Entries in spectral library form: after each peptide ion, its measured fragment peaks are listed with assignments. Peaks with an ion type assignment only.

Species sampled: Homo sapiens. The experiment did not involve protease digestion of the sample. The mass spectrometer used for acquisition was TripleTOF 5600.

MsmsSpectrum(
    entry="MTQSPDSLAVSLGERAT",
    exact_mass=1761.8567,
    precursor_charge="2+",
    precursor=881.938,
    Mz=[448.186, 533.276, 543.298, 646.364, 733.376, 832.436, 842.371, 903.490, 1016.584, 1103.609, 1218.648, 1315.681, 1384.694, 1402.709, 1530.759],
    int=[92, 157, 68, 84, 520, 117, 71, 410, 171, 253, 146, 999, 59, 498, 70],
    annotation=["b4", "y5", "y11-H2O^2", "y6", "y7", "y8", "b8-H2O", "y9", "y10", "y11", "y12", "y13", "y14-H2O", "y14", "y15"]
)
Certainty: very strong, 99%